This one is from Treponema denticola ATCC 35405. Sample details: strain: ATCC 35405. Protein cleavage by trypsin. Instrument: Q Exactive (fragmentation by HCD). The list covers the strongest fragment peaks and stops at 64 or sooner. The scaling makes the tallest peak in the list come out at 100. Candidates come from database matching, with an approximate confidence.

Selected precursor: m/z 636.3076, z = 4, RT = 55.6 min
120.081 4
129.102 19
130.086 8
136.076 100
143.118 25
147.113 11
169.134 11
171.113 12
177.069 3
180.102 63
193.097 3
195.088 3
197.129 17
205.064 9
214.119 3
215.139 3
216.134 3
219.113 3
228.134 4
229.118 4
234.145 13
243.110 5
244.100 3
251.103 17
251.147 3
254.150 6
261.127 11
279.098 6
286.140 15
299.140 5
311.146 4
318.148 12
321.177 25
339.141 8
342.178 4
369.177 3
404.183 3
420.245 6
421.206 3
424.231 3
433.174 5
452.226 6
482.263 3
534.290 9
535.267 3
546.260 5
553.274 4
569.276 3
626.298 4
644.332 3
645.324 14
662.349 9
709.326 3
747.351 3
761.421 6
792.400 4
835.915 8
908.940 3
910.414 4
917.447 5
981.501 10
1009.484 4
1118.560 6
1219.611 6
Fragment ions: 147.113 [y1+ +K]; 234.145 [y2+ +S]; 321.177 [y3+ +S]; 420.245 [y4+ +V]; 534.290 [y5+ +N]; 662.349 [y6+ +Q]; 761.421 [y7+ +V]; 981.501 [y9+ +GY]; 1118.560 [y10+ +H]; 1219.611 [y11+ +T]; 792.400 [y15++]; 835.915 [y16++ +S]; 917.447 [y17++ +Y]; 261.127 [b2+ +LM[Oxidation]]; 318.148 [b3+ +G]; 546.260 [b5+ +LD]; 709.326 [b6+ +Y]; 129.102 [y1-H2O+]; 130.086 [y1-NH3+]; 216.134 [y2-H2O+]; 644.332 [y6-H2O+]; 645.324 [y6-NH3+]; 908.940 [y17-NH3++]; 197.129 [b2-CH4SO+]; 254.150 [b3-CH4SO+]; 482.263 [b5-CH4SO+]; 143.118 [internal GL-CO]; 171.113 [internal GL]; 177.069 [internal M[Oxidation]G-CO]; 195.088 [internal GH]; 205.064 [internal M[Oxidation]G]; 214.119 [internal NV]; 215.139 [internal LT]; 228.134 [internal VQ]; 229.118 [internal LD]; 243.110 [internal QN]; 251.103 [internal YS]; 279.098 [internal DY]; 286.140 [internal GLD]; 339.141 [internal SGGH]; 342.178 [internal VQN]; 433.174 [internal M[Oxidation]GLD]; 136.076 [imm Y]
Match: LM[Oxidation]GLDYYSGGHLTHGYVQNVSSK
Estimated confidence: almost certain, 99%
Modified residues: oxidation on M2 | Formula: C112H168N30O36S | Monoisotopic mass: 2541.1958 Da | Explained intensity: 76% | Protein match: Serine hydroxymethyltransferase (glyA, Q73JA7) | Protein's organism: Treponema denticola | Stretches of unproven order: L1-M2, L4-D5, G9-L12, G15-Y16